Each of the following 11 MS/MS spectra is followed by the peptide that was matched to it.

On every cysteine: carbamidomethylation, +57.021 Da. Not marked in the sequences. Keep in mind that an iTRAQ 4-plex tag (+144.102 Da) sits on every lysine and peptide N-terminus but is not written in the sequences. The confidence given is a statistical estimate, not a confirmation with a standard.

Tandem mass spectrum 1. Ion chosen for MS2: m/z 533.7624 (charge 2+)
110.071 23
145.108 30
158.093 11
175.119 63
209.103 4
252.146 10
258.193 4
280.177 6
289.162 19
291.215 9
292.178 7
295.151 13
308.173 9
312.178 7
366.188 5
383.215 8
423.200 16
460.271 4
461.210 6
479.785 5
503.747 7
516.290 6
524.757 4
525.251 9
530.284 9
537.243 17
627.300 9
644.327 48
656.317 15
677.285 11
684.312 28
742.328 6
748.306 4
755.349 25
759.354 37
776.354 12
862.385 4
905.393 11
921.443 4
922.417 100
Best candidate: YDNFAHR
How sure: high, 99%
Annotation: 110.071: H immonium; 145.108: intact tag; 158.093: y1-NH3; 175.119: y1; 209.103: int(AH); 280.177: a1; 295.151: y2-NH3; 308.173: b1; 312.178: y2; 366.188: y3-NH3; 383.215: y3; 423.200: b2; 524.757: parent-H2O^2+; 525.251: parent-NH3^2+; 530.284: y4; 537.243: b3; 627.300: y5-NH3; 644.327: y5; 656.317: a4; 684.312: b4; 742.328: y6-NH3; 755.349: b5; 759.354: y6

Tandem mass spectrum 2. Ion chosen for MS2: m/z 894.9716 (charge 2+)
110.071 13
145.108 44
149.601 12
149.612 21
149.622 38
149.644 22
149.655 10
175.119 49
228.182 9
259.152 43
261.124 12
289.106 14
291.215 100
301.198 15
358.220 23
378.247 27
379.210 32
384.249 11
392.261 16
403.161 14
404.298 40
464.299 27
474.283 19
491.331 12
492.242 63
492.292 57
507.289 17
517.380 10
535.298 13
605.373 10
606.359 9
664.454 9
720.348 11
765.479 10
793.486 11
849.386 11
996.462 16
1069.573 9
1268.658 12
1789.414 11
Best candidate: NVYKFELDTSER
How sure: high, 99%
Annotation: 145.108: intact tag; 175.119: y1; 259.152: b1; 358.220: b2; 492.242: y4; 535.298: b6^2+; 720.348: y6; 793.486: b4; 849.386: y7; 996.462: y8; 1268.658: y9

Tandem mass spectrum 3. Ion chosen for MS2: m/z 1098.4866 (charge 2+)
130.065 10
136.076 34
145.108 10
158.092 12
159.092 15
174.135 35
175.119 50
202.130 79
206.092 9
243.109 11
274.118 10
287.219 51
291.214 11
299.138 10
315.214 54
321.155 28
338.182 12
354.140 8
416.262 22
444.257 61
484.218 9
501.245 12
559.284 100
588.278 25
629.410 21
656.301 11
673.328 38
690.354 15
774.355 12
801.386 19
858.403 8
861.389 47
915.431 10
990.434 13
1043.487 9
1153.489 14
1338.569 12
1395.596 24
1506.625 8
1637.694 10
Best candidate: GLEDNQGGQYESWSYYR
How sure: high, 99%
Annotation: 136.076: Y immonium; 145.108: intact tag; 158.092: y1-NH3; 159.092: W immonium; 174.135: a1; 175.119: y1; 202.130: b1; 243.109: int(NQ); 274.118: int(SW); 287.219: a2; 315.214: b2; 321.155: y2-NH3; 338.182: y2; 416.262: a3; 444.257: b3; 484.218: y3-NH3; 501.245: y3; 559.284: b4; 588.278: y4; 656.301: b5-NH3; 673.328: b5; 774.355: y5; 801.386: b6; 858.403: b7; 861.389: y6; 915.431: b8; 990.434: y7; 1043.487: b9; 1153.489: y8; 1338.569: y10; 1395.596: y11; 1506.625: y12-NH3; 1637.694: y13

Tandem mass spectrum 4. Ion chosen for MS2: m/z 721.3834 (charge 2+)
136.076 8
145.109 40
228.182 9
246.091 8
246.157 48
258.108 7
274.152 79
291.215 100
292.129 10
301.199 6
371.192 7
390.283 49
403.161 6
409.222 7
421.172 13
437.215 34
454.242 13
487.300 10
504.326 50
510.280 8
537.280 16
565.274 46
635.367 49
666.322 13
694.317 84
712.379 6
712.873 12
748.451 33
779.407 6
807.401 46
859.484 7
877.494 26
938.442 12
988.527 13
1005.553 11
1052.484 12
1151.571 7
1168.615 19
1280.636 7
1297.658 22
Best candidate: EYQELMNVK
How sure: high, 99%
Annotation: 136.076: Y immonium; 145.109: intact tag; 246.091: int(MN); 246.157: a1; 258.108: int(QE); 274.152: b1; 291.215: y1; 292.129: int(YQ); 371.192: int(QEL); 390.283: y2; 403.161: int(YQE-H2O); 409.222: a2; 421.172: int(YQE); 437.215: b2; 487.300: y3-NH3; 504.326: y3; 537.280: a3; 565.274: b3; 635.367: y4; 666.322: a4; 694.317: b4; 712.379: parent-H2O^2+; 712.873: parent-NH3^2+; 748.451: y5; 779.407: a5; 807.401: b5; 859.484: y6-H2O; 877.494: y6; 938.442: b6; 988.527: y7-NH3; 1005.553: y7; 1052.484: b7; 1168.615: y8

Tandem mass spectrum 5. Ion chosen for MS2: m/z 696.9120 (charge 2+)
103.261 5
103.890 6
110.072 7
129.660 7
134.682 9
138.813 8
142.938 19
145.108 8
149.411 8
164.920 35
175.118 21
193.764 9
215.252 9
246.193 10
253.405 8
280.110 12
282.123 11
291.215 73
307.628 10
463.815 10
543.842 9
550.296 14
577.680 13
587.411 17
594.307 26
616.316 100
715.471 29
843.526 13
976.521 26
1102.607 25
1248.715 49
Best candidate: KAVQQSGDK
How sure: high, 98%
Annotation: 145.108: intact tag; 291.215: y1; 550.296: y4; 587.411: b3; 715.471: b4; 843.526: b5; 976.521: y8; 1102.607: b8

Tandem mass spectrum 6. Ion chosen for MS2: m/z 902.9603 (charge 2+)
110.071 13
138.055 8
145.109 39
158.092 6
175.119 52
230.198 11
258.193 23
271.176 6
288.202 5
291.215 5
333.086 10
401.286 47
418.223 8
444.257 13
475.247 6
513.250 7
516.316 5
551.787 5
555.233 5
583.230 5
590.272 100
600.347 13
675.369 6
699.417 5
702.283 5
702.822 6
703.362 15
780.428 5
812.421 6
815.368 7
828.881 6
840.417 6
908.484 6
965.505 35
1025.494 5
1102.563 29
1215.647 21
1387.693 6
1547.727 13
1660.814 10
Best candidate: ICGDIHGQYTDLLR
How sure: high, 99%
Annotation: 110.071: H immonium; 145.109: intact tag; 158.092: y1-NH3; 175.119: y1; 230.198: a1; 258.193: b1; 271.176: y2-NH3; 288.202: y2; 333.086: int(CGD); 401.286: y3; 418.223: b2; 475.247: b3; 513.250: b8^2+; 516.316: y4; 551.787: y9^2+; 590.272: b4; 702.822: b11^2+; 703.362: b5; 780.428: y6; 812.421: a6; 840.417: b6; 908.484: y7; 965.505: y8; 1025.494: b8; 1102.563: y9; 1215.647: y10; 1387.693: y12; 1547.727: y13

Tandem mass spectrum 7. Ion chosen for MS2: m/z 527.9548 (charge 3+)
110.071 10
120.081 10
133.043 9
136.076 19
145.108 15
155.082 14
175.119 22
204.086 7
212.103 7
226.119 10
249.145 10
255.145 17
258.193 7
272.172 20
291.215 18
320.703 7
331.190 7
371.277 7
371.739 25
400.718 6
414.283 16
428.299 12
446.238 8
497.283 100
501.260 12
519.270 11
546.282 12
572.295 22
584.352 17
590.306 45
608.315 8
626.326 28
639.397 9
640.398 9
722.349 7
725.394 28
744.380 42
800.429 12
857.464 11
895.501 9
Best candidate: WSTAPGLVEPQPR
How sure: high, 99%
Annotation: 145.108: intact tag; 155.082: int(PG); 175.119: y1; 226.119: int(PQ); 249.145: y4^2+; 255.145: y2-NH3; 272.172: y2; 331.190: b1; 497.283: y4; 501.260: b3-H2O; 519.270: b3; 572.295: b4-H2O; 590.306: b4; 608.315: y5-H2O; 626.326: y5; 725.394: y6; 744.380: b6; 857.464: b7; 895.501: y8

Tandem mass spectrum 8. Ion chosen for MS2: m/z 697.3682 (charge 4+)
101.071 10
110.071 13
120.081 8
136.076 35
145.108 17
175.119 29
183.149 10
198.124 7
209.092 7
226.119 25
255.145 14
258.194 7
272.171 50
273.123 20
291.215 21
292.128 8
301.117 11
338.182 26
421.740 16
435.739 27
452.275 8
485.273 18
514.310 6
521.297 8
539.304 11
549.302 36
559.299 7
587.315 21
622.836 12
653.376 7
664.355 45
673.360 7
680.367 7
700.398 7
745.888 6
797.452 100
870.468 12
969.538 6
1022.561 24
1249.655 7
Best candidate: LGHSPPHVQFTYQQPQPLSVEPR
How sure: high, 99%
Annotation: 101.071: Q immonium; 110.071: H immonium; 120.081: F immonium; 136.076: Y immonium; 145.108: intact tag; 175.119: y1; 198.124: int(QP-CO); 226.119: int(QP); 255.145: y2-NH3; 258.194: b1; 272.171: y2; 292.128: int(YQ); 435.739: b7^2+; 452.275: b3; 485.273: b8^2+; 521.297: b4-H2O; 539.304: b4; 549.302: b9^2+; 559.299: int(PPHVQ); 587.315: y5; 622.836: b10^2+; 664.355: b11-H2O^2+; 673.360: b11^2+; 700.398: y6; 745.888: b12-H2O^2+; 797.452: y7; 870.468: b7; 969.538: b8; 1022.561: y9

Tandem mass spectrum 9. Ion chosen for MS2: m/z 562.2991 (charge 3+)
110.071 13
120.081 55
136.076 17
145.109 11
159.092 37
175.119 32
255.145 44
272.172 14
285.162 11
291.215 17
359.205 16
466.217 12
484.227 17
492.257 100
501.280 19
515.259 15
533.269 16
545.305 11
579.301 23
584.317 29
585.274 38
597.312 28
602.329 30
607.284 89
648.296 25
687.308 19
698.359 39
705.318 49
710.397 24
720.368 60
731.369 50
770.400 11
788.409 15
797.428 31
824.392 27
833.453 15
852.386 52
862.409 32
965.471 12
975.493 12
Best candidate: DHSLLLMGEELQR
How sure: high, 99%
Annotation: 110.071: H immonium; 145.109: intact tag; 175.119: y1; 466.217: b3-H2O; 484.227: b3; 545.305: y4; 579.301: b4-H2O; 597.312: b4; 710.397: b5; 731.369: y6; 862.409: y7; 975.493: y8

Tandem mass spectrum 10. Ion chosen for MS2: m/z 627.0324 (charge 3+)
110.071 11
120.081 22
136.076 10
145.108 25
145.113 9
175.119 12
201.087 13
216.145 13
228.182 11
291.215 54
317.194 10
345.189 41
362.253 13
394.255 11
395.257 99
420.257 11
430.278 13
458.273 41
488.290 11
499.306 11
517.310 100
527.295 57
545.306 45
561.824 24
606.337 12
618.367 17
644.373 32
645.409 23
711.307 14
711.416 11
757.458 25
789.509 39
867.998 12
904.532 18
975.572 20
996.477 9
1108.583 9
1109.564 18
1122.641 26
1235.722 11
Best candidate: AELSVIFADKPEK
How sure: high, 99%
Annotation: 120.081: F immonium; 145.108: intact tag; 216.145: b1; 291.215: y1; 317.194: a2; 345.189: b2; 395.257: y4^2+; 420.257: y2; 430.278: a3; 458.273: b3; 488.290: y6^2+; 517.310: y3; 527.295: b4-H2O; 545.306: b4; 561.824: y7^2+; 606.337: int(FADK); 618.367: y8^2+; 644.373: b5; 711.416: y10^2+; 757.458: b6; 789.509: y4; 904.532: b7; 975.572: b8; 1122.641: y7; 1235.722: y8

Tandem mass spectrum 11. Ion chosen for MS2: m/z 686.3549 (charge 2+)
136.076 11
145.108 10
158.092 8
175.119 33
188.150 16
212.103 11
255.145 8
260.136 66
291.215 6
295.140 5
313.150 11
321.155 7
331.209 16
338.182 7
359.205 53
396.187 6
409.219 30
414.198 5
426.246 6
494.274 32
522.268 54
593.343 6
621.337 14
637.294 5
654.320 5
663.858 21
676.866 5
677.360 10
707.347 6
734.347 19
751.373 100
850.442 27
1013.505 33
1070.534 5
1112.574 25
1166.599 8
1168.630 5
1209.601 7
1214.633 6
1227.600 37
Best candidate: DVYVPNTTYR
How sure: high, 99%
Annotation: 136.076: Y immonium; 145.108: intact tag; 158.092: y1-NH3; 175.119: y1; 212.103: int(PN); 260.136: b1; 295.140: int(PNT-H2O); 313.150: int(PNT); 321.155: y2-NH3; 331.209: a2; 338.182: y2; 359.205: b2; 414.198: int(PNTT); 494.274: a3; 522.268: b3; 593.343: a4; 621.337: b4; 637.294: y5-NH3; 654.320: y5; 734.347: y6-NH3; 751.373: y6; 850.442: y7; 1013.505: y8; 1112.574: y9

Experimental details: The sample was obtained from Mus musculus. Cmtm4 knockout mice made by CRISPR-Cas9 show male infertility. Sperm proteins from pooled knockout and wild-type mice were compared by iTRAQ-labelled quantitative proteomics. Experimental condition: material: sperm; itraq mix: Cmtm4 knockout and wild type. Proteolytic enzyme: trypsin. MS used: Q Exactive.